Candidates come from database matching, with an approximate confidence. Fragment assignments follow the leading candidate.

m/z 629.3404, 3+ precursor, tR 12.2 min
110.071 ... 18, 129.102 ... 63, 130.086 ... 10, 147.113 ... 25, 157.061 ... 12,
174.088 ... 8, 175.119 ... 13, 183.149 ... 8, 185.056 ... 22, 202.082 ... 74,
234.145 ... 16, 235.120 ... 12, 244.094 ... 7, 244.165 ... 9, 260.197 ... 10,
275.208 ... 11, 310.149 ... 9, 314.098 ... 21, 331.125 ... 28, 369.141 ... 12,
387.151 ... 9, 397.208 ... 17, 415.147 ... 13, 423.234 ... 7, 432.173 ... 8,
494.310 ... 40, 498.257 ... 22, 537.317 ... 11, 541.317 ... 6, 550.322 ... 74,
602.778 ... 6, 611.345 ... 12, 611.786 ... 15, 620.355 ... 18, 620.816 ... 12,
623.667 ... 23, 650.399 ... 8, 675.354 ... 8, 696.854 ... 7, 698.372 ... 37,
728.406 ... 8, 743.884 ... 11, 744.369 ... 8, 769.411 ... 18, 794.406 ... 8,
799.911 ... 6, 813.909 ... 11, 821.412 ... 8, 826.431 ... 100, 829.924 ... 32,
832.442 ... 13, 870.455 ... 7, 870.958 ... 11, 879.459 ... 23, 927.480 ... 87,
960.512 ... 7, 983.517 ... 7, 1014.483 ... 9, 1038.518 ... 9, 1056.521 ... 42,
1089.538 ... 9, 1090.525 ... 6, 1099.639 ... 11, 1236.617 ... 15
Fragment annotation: 147.113 is y1 +K; 260.197 is y2 +I; 494.310 is y4 +PH; 832.442 is y7 +SNH; 960.512 is y8 +Q; 1089.538 is y9 +E; 1236.617 is y10 +F; 675.354 is y11++ +L; 743.884 is y12++ +H; 794.406 is y13++ +T; 829.924 is y14++ +A; 879.459 is y15++ +V; 537.317 is b5; 650.399 is b6 +L; 696.854 is b12++; 813.909 is b14++ +PH; 870.455 is b15++ +I; 129.102 is y1-H2O; 130.086 is y1-NH3; 821.412 is y14-NH3++; 623.667 is prec-NH3+++; 310.149 is ATH internal; 423.234 is ATHL internal; 110.071 is imm. H; 870.958 is b15++ M+1
Assignment: KVATHLFEQSNHPHIK (99%)
Mods: none; Formula: C85H132N26O23; Theoretical neutral mass: 1884.9959 Da; Bond coverage: 12 of 15; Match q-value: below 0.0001; Stretches of unproven order: S10-H12, P13-H14
Another precursor seems to contribute: SNETGASLTYSK, 2+, precursor 629.30. Ions: 202.082 is b2; 234.145 is y2; 331.125 is b3; 397.208 is y3; 432.173 is b4; 498.257 is y4; 611.345 is y5; 698.372 is y6; 769.411 is y7; 826.431 is y8; 927.480 is y9; 1056.521 is y10

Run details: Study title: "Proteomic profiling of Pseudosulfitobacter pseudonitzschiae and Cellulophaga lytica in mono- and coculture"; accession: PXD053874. Species in the dataset: Cellulophaga lytica and Pseudosulfitobacter pseudonitzschiae. Enzymatic digestion was performed using trypsin. Spectra from Orbitrap Exploris 480, fragmentation method HCD.